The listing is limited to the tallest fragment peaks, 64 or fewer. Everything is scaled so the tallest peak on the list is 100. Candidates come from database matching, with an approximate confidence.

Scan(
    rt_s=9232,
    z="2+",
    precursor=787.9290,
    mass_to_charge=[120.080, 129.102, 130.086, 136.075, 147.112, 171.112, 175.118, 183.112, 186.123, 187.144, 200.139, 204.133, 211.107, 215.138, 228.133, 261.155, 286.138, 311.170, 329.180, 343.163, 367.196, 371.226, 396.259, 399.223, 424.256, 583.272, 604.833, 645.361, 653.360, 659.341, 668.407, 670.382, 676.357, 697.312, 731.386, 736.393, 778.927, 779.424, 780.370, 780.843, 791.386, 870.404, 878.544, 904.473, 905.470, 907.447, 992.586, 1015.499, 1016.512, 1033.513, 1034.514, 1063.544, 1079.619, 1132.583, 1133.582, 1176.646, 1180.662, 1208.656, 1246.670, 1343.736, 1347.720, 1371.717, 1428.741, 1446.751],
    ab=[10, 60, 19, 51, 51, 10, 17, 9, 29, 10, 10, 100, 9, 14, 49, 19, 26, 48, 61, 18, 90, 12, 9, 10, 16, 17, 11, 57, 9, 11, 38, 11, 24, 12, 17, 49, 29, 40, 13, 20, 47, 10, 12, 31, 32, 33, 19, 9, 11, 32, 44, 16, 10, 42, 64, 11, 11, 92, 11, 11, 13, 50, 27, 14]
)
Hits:
  LGDLLRPLNSEYGK	50%
  LGDILRPLNSEYGK	50%
Interpreted peaks, assuming the first:
y_1-H2O	129.102
y_1-NH3	130.086
Y immonium	136.075
y_1	147.112
b_2	171.112
y_2-H2O	186.123
internal-LN-CO	200.139
y_2	204.133
internal-LN	228.133
b_3	286.138
y_3	367.196
a_4	371.226
b_4	399.223
y_5	583.272
b_11++	604.833
y_11++	645.361
b_6	668.407
y_6	697.312
y_13++	731.386
precursor-H2O++	778.927
precursor-H2O++ M+1	779.424
b_8	878.544
y_8	907.447
b_9	992.586
y_9	1063.544
b_10	1079.619
y_10	1176.646
a_11	1180.662
b_11	1208.656
b_12	1371.717
b_13	1428.741

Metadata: Recorded for this sample: organism: Synechococcus; treatment: cyanophage infection. Digestion: trypsin. Instrument: Q Exactive (fragmentation by HCD).